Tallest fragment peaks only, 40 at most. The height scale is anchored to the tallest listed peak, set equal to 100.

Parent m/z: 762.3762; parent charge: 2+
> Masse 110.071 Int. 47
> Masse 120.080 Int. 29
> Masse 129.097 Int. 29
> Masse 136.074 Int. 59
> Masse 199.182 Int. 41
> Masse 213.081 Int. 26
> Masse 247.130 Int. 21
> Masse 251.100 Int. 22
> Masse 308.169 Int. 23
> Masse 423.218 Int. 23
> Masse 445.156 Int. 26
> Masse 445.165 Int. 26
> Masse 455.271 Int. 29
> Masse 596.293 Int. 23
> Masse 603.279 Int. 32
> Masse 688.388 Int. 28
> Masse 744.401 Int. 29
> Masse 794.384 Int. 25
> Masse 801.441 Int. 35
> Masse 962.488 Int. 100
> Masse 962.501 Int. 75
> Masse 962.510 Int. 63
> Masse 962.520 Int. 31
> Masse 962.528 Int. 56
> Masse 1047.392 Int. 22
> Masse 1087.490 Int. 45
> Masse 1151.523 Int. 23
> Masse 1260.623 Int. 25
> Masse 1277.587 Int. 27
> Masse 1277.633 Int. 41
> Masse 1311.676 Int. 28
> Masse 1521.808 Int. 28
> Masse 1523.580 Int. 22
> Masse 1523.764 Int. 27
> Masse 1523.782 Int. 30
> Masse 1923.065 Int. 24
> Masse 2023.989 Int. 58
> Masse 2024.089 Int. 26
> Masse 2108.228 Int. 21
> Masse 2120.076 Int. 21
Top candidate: DPYSVPARDYLID (confidence 90%)
Modifications: none | Monoisotopic mass: 1522.7304 Da | Explained intensity: 28% | Bond coverage: 4 of 12 | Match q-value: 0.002 | Taxon: Homo sapiens | Observed mass: 1522.738 Da | Stretches of unproven order: D1-P2, Y3-V5, P6-A7, R8-L11, I12-D13
Fragment ions:
mz,ion
247.130,y2
794.384,y6
962.488,y8
1311.676,y11
213.081,b2
1277.633,b11
445.165,b4-H2O
1260.623,b11-NH3
603.279,PARDY internal
136.074,imm Y

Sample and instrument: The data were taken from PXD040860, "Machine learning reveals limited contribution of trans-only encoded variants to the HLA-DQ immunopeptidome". Species: Homo sapiens. The spectra come from peptides that were not subjected to protease digestion. Note that the instrument was TripleTOF 5600.